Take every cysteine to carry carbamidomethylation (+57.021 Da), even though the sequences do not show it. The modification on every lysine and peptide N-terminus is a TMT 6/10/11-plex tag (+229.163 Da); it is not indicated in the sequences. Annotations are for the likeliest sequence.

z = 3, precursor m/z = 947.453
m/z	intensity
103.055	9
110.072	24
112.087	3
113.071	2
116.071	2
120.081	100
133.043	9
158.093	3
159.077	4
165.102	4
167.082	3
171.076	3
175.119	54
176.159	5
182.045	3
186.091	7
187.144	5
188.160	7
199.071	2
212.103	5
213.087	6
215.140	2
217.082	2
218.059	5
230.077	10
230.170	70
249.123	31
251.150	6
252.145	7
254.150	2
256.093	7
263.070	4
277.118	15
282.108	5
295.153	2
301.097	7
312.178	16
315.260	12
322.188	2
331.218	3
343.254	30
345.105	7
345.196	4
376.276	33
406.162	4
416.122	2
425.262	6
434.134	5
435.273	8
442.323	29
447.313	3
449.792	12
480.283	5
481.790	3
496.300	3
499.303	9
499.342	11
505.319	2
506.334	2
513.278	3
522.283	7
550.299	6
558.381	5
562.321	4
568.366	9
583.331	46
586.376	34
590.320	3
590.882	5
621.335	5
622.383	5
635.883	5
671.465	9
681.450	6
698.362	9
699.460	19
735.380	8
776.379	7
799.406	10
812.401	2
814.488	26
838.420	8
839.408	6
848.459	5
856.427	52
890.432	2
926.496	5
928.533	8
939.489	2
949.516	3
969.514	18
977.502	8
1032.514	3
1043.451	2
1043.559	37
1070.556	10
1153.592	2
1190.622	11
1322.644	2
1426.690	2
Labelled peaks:
175.119  y1 +R
312.178  y2 +H
425.262  y3 +L
496.300  y4 +A
583.331  y5 +S
698.362  y6 +D
799.406  y7 +T
856.427  y8 +G
969.514  y9 +I
1070.556  y10 +T
343.254  b1 +L
442.323  b2 +V
499.342  b3 +G
586.376  b4 +S
699.460  b5 +I
814.488  b6 +D
928.533  b7 +N
1043.559  b8 +D
1190.622  b9 +F
158.093  y1-NH3
295.153  y2-NH3
838.420  y8-H2O
839.408  y8-NH3
1153.592  y11-CH4SO
1426.690  y14-CH4SO
568.366  b4-H2O
681.450  b5-H2O
315.260  a1
558.381  a4
671.465  a5
159.077  internal-GT
187.144  internal-TI-CO
199.071  internal-TD-H2O
215.140  internal-TI
217.082  internal-TD
218.059  internal-CG
230.077  internal-DN
251.150  internal-LH
263.070  internal-DM[Oxidation]
322.188  internal-ALH
345.105  internal-DND
434.134  internal-CGTD
110.072  H immonium
112.087  R-NH3 immonium
120.081  F immonium
133.043  C(cam) immonium
230.170  intact tag
Peptide call: LVGSIDNDFCGTDM[Oxidation]TIGTDSALHR (confidence 99%)
Mods: oxidation on M14
Formula: C115[13C]4H191N32[15N]O43S2
Explained intensity: 71%
Cleavages seen: 19 of 23
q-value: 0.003
Precursor neutral mass: 2839.337 Da
Order not fixed by the main ion series: C10-M14

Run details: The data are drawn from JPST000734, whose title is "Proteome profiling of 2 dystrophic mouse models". Sample source (organism): Mus musculus. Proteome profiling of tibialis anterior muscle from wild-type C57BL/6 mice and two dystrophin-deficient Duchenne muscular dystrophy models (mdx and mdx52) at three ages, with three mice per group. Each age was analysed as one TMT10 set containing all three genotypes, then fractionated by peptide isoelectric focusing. Sample details: strain: C57BL/6 background; material: tibialis anterior muscle; health: mixed: healthy and Duchenne muscular dystrophy models; time: 16 weeks of age; multiplexed genotypes: wild type, mdx, mdx52 (3 mice each); fraction: IEF fraction 19. The protease here was trypsin. Fragment spectra were generated by HCD and measured on Q Exactive.